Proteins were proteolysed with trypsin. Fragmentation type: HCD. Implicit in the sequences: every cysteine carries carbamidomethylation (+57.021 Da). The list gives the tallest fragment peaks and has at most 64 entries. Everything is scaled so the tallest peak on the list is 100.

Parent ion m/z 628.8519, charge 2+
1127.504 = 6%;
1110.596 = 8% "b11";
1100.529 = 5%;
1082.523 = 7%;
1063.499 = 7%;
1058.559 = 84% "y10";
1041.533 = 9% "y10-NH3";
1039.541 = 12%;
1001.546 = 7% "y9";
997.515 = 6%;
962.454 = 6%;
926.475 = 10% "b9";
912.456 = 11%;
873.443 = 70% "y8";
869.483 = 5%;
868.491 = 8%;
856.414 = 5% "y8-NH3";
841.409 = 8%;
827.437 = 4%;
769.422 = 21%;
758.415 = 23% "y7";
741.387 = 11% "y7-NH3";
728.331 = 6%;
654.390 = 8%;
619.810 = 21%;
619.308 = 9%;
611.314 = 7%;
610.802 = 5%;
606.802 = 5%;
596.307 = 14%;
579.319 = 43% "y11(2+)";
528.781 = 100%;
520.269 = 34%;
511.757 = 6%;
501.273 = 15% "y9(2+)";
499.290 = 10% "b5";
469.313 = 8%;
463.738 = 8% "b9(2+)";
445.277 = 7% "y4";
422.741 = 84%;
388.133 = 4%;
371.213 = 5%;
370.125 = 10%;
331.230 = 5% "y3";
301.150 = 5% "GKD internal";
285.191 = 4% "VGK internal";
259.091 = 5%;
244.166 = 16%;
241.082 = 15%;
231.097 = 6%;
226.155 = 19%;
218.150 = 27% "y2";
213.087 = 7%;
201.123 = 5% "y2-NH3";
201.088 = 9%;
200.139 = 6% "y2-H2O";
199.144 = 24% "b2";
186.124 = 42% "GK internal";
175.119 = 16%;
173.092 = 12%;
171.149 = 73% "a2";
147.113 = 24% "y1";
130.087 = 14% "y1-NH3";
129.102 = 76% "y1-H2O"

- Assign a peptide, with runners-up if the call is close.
  VVGKDQGQNLAK [firm, 99%]